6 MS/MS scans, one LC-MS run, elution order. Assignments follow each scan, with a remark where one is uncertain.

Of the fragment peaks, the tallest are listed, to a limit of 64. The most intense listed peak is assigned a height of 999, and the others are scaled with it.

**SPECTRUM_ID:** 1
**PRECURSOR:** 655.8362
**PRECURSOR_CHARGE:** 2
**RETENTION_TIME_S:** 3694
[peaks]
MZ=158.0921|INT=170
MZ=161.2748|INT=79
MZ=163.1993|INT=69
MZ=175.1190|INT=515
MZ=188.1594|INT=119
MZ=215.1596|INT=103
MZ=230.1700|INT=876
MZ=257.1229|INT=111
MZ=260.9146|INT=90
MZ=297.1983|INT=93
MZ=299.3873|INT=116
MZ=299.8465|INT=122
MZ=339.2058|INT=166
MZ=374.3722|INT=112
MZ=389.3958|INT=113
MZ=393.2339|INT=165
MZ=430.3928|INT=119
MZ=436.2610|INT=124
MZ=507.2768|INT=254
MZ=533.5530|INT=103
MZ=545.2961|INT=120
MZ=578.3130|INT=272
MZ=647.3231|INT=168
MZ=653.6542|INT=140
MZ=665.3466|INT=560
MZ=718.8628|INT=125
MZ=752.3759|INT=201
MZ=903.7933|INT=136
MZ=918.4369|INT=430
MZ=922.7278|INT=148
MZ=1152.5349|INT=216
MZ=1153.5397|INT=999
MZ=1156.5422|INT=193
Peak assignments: 175.1190: y1 +R, 918.4369: y8, 393.2339: b1 +[+229.1629]-Y, 507.2768: b2 +N, 578.3130: b3 +A, 665.3466: b4 +S, 752.3759: b5 +S, 158.0921: y1-NH3, 647.3231: parent-NH3^2+, 230.1700: intact tag
ID: [+229.1629]-YNASSQQQR
Conf.: moderate, 80%
Close rivals: -

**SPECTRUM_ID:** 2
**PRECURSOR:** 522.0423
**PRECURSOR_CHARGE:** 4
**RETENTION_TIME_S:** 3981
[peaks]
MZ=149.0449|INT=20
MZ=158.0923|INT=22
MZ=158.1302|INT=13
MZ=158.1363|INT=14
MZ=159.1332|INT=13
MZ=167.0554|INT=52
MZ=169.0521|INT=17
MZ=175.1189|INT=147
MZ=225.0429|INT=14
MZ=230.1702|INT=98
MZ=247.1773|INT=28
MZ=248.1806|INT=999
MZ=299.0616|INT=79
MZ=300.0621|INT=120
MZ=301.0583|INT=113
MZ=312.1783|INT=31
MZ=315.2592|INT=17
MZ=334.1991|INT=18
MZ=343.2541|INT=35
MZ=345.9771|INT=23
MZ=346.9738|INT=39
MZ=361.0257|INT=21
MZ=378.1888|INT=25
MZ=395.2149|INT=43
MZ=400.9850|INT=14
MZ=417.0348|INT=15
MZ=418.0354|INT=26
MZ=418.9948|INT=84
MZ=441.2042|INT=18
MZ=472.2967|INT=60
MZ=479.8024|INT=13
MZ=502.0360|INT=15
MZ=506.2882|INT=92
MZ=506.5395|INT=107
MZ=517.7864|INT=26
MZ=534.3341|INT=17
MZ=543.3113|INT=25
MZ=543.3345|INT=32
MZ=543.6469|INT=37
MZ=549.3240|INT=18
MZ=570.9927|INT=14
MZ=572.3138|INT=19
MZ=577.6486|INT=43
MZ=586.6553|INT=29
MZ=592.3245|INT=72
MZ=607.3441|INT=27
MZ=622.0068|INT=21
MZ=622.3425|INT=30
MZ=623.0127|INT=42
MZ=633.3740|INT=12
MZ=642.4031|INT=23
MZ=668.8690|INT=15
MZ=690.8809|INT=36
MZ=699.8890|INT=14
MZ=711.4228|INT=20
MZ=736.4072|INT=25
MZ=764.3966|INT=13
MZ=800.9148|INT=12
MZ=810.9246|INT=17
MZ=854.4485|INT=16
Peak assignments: no ion series assigned
ID: no reliable match

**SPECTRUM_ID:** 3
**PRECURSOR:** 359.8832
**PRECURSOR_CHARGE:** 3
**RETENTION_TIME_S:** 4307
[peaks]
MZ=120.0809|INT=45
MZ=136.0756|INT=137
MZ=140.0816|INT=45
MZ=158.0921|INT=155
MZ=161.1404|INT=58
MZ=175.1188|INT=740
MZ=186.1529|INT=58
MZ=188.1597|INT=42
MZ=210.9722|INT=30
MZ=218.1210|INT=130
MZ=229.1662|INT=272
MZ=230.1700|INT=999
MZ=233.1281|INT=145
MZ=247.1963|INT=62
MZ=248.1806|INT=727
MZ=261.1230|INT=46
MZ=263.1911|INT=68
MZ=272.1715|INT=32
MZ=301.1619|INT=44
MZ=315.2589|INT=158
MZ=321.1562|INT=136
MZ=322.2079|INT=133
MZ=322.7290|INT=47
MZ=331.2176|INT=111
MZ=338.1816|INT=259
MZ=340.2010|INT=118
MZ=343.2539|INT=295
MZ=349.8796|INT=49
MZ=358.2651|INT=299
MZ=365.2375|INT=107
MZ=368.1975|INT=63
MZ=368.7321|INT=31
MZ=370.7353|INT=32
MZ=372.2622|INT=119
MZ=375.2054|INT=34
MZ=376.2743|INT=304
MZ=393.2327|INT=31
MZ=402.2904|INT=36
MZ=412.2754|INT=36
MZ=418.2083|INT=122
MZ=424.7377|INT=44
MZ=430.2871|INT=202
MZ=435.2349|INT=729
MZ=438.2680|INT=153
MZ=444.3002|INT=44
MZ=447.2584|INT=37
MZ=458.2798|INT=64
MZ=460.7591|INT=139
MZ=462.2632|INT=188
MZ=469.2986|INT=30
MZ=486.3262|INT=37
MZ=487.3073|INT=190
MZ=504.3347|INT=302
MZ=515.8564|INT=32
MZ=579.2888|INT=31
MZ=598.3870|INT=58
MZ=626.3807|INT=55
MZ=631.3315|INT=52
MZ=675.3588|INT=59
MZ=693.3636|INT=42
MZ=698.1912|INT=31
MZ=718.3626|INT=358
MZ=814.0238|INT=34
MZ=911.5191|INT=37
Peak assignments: 175.1188: y1 +R, 338.1816: y2 +Y, 435.2349: y3 +P, 218.1210: y3^2+, 368.1975: y6^2+ +SGR, 343.2539: b1 +[+229.1629]-L, 430.2871: b2 +S, 487.3073: b3 +G, 322.2079: b4^2+ +R, 370.7353: b5^2+ +P, 158.0921: y1-NH3, 321.1562: y2-NH3, 418.2083: y3-NH3, 631.3315: y5-NH3, 718.3626: y6-NH3, 412.2754: b2-H2O, 469.2986: b3-H2O, 626.3807: b4-NH3, 315.2589: a1, 402.2904: a2, 233.1281: internal-PY-CO, 261.1230: internal-PY, 301.1619: internal-SGR, 136.0756: immonium Y, 230.1700: intact tag
ID: [+229.1629]-LSGRPYR
Conf.: strong, 95%
Close rivals: -
Error: -1.5 ppm; Explained intensity: 57%

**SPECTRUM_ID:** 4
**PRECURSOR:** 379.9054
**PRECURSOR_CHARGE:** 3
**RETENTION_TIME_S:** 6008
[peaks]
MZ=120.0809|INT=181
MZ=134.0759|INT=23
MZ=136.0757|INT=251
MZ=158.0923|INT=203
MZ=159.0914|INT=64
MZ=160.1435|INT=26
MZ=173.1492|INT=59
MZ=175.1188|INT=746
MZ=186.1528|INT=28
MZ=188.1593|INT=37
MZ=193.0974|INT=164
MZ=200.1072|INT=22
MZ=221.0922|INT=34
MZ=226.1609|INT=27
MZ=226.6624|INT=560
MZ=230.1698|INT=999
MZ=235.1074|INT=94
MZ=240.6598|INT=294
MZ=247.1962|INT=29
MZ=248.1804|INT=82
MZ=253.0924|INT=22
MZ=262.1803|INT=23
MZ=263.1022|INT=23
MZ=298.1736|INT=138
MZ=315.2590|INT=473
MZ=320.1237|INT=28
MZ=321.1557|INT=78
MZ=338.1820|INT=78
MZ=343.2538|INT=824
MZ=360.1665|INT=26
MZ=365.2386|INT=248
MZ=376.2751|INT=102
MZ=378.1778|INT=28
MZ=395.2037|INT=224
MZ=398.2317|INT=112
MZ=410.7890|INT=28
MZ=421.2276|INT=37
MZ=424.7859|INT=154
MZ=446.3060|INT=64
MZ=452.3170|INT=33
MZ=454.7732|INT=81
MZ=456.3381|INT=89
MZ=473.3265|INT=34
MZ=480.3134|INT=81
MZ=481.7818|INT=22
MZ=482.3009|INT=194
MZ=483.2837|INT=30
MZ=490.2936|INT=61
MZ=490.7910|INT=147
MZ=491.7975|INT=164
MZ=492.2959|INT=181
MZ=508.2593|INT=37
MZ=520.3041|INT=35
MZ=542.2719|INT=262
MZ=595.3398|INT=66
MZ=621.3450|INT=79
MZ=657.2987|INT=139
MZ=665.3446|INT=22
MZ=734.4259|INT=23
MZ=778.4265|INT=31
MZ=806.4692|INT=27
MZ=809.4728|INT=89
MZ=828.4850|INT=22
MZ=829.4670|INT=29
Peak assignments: no ion series assigned
ID: no peptide assigned

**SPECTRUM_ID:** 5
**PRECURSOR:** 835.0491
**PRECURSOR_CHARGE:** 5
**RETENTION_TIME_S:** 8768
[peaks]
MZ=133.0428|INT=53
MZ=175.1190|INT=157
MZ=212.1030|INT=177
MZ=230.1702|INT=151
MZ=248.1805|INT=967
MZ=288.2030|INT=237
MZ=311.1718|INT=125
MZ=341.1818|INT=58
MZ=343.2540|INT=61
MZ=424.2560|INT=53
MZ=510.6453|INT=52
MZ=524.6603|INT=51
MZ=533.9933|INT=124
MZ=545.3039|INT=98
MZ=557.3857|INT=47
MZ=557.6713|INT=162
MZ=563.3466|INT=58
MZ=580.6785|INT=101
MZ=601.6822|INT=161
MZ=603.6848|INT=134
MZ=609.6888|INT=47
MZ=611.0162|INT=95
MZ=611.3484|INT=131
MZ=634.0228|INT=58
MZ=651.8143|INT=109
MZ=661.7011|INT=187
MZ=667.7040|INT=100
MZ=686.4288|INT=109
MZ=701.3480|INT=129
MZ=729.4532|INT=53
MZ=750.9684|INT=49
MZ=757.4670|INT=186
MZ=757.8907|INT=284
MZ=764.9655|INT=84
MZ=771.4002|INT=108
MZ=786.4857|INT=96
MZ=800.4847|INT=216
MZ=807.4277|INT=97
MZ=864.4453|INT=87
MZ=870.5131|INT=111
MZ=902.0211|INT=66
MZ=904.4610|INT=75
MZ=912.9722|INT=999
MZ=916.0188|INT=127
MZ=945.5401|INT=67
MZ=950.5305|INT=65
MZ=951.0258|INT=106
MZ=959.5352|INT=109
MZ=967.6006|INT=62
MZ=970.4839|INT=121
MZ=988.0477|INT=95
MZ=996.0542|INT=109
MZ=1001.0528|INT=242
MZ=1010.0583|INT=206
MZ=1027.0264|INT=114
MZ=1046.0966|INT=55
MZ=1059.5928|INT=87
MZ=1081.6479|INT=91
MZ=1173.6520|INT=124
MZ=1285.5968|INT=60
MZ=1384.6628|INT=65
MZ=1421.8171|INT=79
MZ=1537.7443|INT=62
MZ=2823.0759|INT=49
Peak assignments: no ion series assigned
ID: no reliable match

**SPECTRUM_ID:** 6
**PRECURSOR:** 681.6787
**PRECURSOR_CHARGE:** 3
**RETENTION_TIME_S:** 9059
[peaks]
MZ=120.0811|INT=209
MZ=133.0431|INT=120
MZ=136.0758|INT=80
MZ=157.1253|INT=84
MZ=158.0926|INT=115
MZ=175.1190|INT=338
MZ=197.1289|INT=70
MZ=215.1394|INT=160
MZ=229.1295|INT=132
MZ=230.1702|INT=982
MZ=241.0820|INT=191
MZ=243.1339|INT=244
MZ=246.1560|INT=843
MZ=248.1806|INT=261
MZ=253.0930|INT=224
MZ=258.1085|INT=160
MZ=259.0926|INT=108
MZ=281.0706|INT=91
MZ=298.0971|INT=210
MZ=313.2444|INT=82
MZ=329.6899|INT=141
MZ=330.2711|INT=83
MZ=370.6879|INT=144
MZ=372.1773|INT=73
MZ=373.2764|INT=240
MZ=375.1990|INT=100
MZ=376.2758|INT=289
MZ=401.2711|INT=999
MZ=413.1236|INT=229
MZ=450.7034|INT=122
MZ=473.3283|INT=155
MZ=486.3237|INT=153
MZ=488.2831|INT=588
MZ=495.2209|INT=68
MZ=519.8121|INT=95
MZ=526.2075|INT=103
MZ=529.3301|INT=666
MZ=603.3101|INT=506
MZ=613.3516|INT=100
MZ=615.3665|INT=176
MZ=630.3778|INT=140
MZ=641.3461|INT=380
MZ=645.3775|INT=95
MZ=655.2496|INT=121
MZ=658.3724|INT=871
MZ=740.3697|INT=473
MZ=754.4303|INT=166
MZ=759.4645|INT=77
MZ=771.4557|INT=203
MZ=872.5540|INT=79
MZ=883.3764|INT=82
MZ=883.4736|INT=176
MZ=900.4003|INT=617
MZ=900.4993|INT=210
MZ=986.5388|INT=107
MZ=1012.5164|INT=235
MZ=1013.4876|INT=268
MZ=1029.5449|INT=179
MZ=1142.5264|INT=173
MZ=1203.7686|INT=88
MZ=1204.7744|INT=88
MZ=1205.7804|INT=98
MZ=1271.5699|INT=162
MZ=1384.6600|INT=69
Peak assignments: no ion series assigned
ID: unassigned

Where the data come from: Taxon: Homo sapiens. The sample: material: lung tissue; clinical group: never-smoker lung adenocarcinoma without EGFR or ALK alteration; extract: tryptic peptides, high-pH reversed-phase fraction, global proteome; fraction: 3. The sample was digested using trypsin. Fragment spectra were generated by HCD and measured on Q Exactive.